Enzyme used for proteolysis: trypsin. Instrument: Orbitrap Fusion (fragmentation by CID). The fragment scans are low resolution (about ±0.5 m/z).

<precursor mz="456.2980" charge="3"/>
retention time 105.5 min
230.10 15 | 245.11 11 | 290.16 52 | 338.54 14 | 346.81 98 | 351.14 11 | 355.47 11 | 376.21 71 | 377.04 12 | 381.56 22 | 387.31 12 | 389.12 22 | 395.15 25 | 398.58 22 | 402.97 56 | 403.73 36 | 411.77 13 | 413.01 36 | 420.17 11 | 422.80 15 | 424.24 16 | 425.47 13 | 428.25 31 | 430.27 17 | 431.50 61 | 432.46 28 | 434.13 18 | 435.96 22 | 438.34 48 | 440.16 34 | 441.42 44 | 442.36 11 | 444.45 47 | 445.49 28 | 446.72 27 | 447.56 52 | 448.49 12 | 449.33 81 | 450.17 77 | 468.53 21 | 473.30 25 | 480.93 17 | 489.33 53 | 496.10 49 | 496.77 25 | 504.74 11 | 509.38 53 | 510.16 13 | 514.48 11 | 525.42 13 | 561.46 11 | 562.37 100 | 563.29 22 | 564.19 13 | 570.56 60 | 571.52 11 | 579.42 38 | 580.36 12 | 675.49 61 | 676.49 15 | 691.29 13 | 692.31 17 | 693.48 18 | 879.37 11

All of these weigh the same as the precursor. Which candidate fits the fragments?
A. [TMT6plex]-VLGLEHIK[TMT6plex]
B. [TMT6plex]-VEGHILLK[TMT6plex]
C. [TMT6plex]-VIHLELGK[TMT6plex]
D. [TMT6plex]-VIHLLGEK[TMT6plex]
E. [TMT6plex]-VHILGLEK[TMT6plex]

[TMT6plex]-VIHLLGEK[TMT6plex], listed as D. b and y ions with a match: 6 for A, 5 for B, 10 for C, 13 for D and 10 for E.

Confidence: 95%
Annotation: y1 (376.21); y3 (562.37); y4 (675.49); y4^2+ (338.54); b3 (579.42); b3^2+ (290.16); b4^2+ (346.81); b3-18 (561.46); y1 13C (377.04); y3 13C (563.29); b3 13C (580.36); y4 13C (676.49)